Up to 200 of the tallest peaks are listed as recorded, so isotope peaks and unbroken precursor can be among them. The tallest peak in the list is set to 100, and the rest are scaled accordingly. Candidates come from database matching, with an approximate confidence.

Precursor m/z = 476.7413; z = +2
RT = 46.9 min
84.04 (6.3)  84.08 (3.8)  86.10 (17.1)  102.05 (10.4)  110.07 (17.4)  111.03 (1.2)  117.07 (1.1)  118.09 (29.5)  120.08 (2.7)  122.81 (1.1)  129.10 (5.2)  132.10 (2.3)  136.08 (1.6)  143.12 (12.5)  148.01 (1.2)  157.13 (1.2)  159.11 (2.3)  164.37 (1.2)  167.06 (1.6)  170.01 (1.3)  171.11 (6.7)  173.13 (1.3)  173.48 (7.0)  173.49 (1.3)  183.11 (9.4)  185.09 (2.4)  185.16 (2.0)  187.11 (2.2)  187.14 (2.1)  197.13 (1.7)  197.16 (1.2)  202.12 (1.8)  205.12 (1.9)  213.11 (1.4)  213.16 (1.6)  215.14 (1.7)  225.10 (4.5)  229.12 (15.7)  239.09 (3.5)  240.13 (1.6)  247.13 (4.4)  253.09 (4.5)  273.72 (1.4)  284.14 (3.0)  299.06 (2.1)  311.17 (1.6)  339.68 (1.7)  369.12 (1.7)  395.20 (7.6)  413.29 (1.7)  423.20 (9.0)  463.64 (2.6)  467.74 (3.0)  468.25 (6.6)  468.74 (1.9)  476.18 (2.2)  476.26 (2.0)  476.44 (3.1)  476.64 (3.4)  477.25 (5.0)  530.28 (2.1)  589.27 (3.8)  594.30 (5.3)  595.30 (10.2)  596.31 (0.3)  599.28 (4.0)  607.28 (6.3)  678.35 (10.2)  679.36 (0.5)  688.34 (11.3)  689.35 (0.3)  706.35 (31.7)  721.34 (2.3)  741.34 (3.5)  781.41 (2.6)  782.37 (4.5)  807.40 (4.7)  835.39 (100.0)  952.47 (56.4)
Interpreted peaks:
118.09 → y1
247.13 → y2
530.28 → y5
782.37 → y7
171.11 → b2
423.20 → b4
607.28 → b6
706.35 → b7
835.39 → b8
229.12 → y2-H2O
589.27 → b6-H2O
688.34 → b7-H2O
143.12 → a2
395.20 → a4
678.35 → a7
807.40 → a8
467.74 → p-H2O^2+
952.47 → p
159.11 → internal SV-CO
185.09 → internal PS
187.11 → internal SV
225.10 → internal DH-CO
253.09 → internal DH
84.04 → immonium E-H2O
86.10 → immonium L/I
102.05 → immonium E
110.07 → immonium H
679.36 → a7 isotope
689.35 → b7-H2O isotope
Hits:
- GLDHPSVEV (prob. 99%)
Theoretical neutral mass: 951.4662 Da
Intensity explained: 74%
Bonds covered: 5 of 8
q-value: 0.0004
Measured neutral mass: 951.468 Da

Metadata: Source species: Homo sapiens. Sample details: run type: fraction series; strain: SK-N-MC expressing HLA-A*02:01; material: cells; health: Ewing sarcoma; treatment: untreated; extract: HLA class I peptides (bb7.2 immunoprecipitation); fraction: 5. There was no protease digestion in this experiment. Recorded on Orbitrap Fusion.